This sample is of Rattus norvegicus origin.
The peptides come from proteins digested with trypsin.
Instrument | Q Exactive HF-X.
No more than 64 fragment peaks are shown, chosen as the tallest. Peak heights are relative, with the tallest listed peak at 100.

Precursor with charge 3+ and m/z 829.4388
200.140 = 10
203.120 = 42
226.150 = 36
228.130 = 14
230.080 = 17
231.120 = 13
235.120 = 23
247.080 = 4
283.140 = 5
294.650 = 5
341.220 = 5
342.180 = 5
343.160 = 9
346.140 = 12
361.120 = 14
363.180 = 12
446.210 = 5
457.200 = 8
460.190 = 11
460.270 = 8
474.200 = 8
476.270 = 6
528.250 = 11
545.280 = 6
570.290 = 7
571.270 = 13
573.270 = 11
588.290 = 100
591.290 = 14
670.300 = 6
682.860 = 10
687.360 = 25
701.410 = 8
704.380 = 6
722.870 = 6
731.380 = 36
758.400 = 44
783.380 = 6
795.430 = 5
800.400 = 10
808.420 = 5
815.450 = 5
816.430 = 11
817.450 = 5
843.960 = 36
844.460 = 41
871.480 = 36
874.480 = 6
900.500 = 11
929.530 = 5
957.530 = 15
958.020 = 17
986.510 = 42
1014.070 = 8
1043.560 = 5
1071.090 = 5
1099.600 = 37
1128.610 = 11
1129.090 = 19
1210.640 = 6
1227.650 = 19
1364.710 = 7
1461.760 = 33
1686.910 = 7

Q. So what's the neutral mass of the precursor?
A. The value is 2485.295 Da, the product of (m/z − 1.00728) and 3.

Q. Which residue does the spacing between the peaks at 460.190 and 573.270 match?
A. Gap of 113.080 observed, consistent with residue mass 113.084 for leucine or isoleucine (L/I).

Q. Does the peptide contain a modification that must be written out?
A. None.

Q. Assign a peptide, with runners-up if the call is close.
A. VMDNLNLPKPHQIDIAVPANMR 99%

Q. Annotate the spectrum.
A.
* 588.290 = y5+
* 758.400 = y7+
* 203.120 = a2+
* 986.510 = y9+
* 844.460 = y15++ isotope
* 1099.600 = y10+
* 731.380 = y13++
* 871.480 = y8+
* 843.960 = y15++
* 1461.760 = y13+
* 687.360 = y6+
* 235.120 = int(PH)
* 1227.650 = y11+
* 957.530 = y17++
* 591.290 = int(PHQID)
* 361.120 = int(MDN)
* 231.120 = b2+
* 571.270 = y5-NH3+
* 363.180 = int(PHQ)
* 346.140 = b3+
* 1128.610 = y20++
* 460.190 = b4+
* 900.500 = y16++
* 573.270 = b5+
* 800.400 = b7+
* 682.860 = y12++
* 343.160 = int(DNL)
* 701.410 = int(PKPHQI)
* 1014.070 = y18++
* 460.270 = int(PKPH)
* 474.200 = int(MDNL)
* 1364.710 = y12+
* 1686.910 = y15+
* 1210.640 = y11-NH3+
* 783.380 = b7-NH3+
* 722.870 = y13-NH3++
* 341.220 = int(LNL)
* 1071.090 = y19++
* 294.650 = y5++
* 808.420 = b14++
* 795.430 = y14++
* 283.140 = int(PAN)
* 342.180 = int(NLN)

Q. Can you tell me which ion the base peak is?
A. Assignment for m/z 588.290: y5+, i.e. the last 5 residues (PANMR), charge 1+.

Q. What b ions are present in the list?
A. b2, b3, b4, b5, b7 and b14.

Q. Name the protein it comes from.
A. Persulfide dioxygenase ETHE1, mitochondrial (Ethe1, A6J903), residues 225 to 246.